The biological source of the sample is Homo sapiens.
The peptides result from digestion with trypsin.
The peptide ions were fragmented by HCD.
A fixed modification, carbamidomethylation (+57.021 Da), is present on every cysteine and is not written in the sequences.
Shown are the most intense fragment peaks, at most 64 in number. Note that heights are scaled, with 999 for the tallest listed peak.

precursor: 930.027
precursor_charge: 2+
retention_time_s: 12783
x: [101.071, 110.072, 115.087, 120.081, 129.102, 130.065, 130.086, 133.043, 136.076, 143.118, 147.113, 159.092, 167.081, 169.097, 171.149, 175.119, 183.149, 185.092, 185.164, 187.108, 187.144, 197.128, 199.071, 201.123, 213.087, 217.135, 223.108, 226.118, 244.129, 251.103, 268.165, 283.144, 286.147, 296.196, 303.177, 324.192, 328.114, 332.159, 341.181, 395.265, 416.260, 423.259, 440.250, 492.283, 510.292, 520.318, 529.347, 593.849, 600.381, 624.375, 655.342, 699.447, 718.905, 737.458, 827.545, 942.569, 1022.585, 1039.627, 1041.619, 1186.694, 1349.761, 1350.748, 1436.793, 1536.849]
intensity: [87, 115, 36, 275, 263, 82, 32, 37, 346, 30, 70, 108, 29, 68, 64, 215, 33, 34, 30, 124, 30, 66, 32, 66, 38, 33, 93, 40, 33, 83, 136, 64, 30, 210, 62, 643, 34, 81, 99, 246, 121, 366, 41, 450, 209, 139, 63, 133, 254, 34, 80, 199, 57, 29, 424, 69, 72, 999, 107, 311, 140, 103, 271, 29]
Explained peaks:
mz,ion
175.12,y1
303.18,y2
416.26,y3
529.35,y4
600.38,y5
699.45,y6
827.55,y7
942.57,y8
1039.63,y9
520.32,y9(2+)
1186.69,y10
593.85,y10(2+)
1349.76,y11
1436.79,y12
718.91,y12(2+)
324.19,b3
423.26,b4
510.29,b5
286.15,y2-NH3
1022.59,y9-NH3
492.28,b5-H2O
655.34,b6-H2O
197.13,a2
296.20,a3
395.27,a4
169.10,VS-H2O internal
185.09,PD-CO internal
187.11,VS internal
213.09,PD internal
223.11,SY-CO internal
244.13,DK internal
251.10,SY internal
341.18,PDK internal
440.25,PDKV internal
624.38,PDKVAL internal
101.07,immonium Q
120.08,immonium F
136.08,immonium Y
Sequences that fit:
* [-17.0265]-QLVVSYFPDKVALLQR (firm, 99%)
PTMs: cyclisation to pyroglutamate on the N-terminus
Elemental formula: C88H139N21O23
Theoretical neutral mass: 1858.0353 Da
Intensity explained: 81%
Bond coverage: 13 of 15
From protein: Transmembrane protein 41A (TMEM41A, Q96HV5)
Position in protein: 129-144
Taxon: Homo sapiens